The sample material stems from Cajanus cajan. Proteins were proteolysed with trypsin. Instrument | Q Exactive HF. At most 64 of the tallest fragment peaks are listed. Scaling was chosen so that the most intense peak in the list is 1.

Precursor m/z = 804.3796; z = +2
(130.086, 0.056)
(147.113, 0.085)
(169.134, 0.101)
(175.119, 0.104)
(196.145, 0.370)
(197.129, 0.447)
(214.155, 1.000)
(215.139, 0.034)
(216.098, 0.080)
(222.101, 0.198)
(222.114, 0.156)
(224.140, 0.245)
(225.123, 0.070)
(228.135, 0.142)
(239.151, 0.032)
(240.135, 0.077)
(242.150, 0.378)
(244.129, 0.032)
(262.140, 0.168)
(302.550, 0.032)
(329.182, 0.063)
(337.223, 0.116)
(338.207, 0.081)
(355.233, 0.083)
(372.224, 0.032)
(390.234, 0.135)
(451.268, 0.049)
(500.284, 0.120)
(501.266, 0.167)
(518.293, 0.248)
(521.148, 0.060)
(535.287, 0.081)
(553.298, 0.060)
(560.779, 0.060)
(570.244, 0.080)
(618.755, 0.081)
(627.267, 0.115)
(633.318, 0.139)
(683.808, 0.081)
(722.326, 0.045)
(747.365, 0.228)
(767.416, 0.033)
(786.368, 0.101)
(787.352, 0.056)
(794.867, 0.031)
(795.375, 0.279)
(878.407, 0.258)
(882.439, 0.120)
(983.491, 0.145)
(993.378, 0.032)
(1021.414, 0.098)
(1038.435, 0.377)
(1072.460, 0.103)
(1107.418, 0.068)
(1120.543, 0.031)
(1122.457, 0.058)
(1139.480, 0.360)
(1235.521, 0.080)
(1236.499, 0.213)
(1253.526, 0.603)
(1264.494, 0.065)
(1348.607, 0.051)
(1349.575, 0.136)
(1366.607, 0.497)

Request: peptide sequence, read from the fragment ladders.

Neutral mass 1606.745 Da (precursor m/z 804.3796, 2+).

Take water plus a proton (19.018) as the start and read the y series from the C-terminus:
y1 147.113: +128.095 = K
y2 262.140: +115.027 = D
y3 390.234: +128.094 = K
y4 518.293: +128.059 = Q
y5 633.318: +115.025 = D
y6 747.365: +114.047 = N
y7 878.407: +131.042 = M
y8 1038.435: +160.028 = C(+57.02)
y9 1139.480: +101.045 = T
y10 1253.526: +114.046 = N
y11 1366.607: +113.081 = L/I
From: last y ion; to: whole peptide (MH+); difference: 241.14 = possibly L/I + Q

b ions, from the N-terminus, starting at a proton (1.007):
b2 242.150: +241.143 = possibly L/I + Q
b3 355.233: +113.083 = L/I

The steps fix [gap 241.143]LNTC[+57.0215]MNDQKDK, where a mass stands for residues that they leave open. Read L as L or I.

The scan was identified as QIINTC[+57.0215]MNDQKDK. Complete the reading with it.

Gap 241.143 -> QI (241.143)
The whole peptide comes to 1606.744 Da, against 1606.745 measured.

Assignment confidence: 0.99
Peak assignments:
| m/z | ion |
|---|---|
| 214.16 | a2 |
| 1253.53 | y10 |
| 1366.61 | y11 |
| 242.15 | b2 |
| 1038.44 | y8 |
| 1139.48 | y9 |
| 795.38 | prec-H2O 2+ |
| 878.41 | y7 |
| 518.29 | y4 |
| 224.14 | b2-H2O |
| 747.37 | y6 |
| 1236.50 | y10-NH3 |
| 262.14 | y2 |
| 501.27 | y4-NH3 |
| 228.14 | internal IN |
| 633.32 | y5 |
| 1349.58 | y11-NH3 |
| 390.23 | y3 |
| 500.28 | y4-H2O |
| 337.22 | b3-H2O |
| 627.27 | y10 2+ |
| 1072.46 | b9-H2O |
| 1021.41 | y8-NH3 |
| 147.11 | y1 |
| 355.23 | b3 |
| 338.21 | b3-NH3 |
| 683.81 | y11 2+ |
| 618.76 | y10-NH3 2+ |
| 216.10 | internal NT |
| 570.24 | y9 2+ |
| 1235.52 | y10-H2O |
| 225.12 | b2-NH3 |
| 329.18 | internal INT |
| 521.15 | internal C[+57.0215]MND |
| 553.30 | b5-NH3 |
| 1122.46 | y9-NH3 |
| 130.09 | y1-NH3 |
| 1348.61 | y11-H2O |
| 451.27 | b4-H2O |
| 722.33 | b12-H2O 2+ |
| 244.13 | y2-H2O |
| 372.22 | y3-H2O |